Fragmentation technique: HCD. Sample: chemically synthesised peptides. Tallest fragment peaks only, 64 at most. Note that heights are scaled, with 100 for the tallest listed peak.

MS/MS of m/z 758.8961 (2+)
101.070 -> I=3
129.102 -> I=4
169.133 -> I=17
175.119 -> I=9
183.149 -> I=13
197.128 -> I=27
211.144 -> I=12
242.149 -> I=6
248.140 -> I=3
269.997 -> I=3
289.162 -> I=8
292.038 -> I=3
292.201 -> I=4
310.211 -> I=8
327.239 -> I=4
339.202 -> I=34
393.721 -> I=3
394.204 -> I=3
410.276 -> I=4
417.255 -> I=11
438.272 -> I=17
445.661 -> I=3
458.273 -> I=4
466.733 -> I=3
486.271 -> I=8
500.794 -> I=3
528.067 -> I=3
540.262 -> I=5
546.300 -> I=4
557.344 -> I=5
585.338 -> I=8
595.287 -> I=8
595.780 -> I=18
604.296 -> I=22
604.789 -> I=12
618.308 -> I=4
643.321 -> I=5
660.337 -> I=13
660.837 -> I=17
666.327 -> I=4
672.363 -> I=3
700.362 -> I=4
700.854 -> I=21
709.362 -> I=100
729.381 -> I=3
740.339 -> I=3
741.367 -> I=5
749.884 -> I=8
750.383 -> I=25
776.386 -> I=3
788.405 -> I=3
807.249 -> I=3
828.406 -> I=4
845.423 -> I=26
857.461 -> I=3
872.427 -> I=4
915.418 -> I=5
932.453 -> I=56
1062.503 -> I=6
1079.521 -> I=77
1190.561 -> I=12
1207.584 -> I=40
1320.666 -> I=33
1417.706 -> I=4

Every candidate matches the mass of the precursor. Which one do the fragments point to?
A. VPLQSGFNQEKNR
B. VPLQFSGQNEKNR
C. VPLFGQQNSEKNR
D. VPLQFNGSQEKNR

Answer: B, VPLQFSGQNEKNR. b and y ions matched: 17 for A, 24 for B, 12 for C and 18 for D.

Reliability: 0.99
Fragment matches: y12^2 at 709.362, y9 at 1079.521, y8 at 932.453, y10 at 1207.584, int PLQ at 339.202, y11 at 1320.666, b2 at 197.128, y7 at 845.423, precursor-17^2 at 750.383, y10^2 at 604.296, y12-17^2 at 700.854, y10-17^2 at 595.780, y11^2 at 660.837, a2 at 169.133, b4 at 438.272, y5 at 660.337, int PL-28 at 183.149, y10-17 at 1190.561, int PL at 211.144, y3 at 417.255, y1 at 175.119, y10-18^2 at 595.287, precursor-18^2 at 749.884, b3 at 310.211, int PLQF at 486.271, b5 at 585.338, y2 at 289.162, y9-17 at 1062.503, int LQ at 242.149, a5 at 557.344, y8-17 at 915.418, y9^2 at 540.262, y5-17 at 643.321, y12 at 1417.706, b3-18 at 292.201, y12-18^2 at 700.362, y4 at 546.300, a4 at 410.276, y7-17 at 828.406, y8^2 at 466.733, Imm-Q at 101.070, y6 at 788.405, b6 at 672.363, b8 at 857.461, b7 at 729.381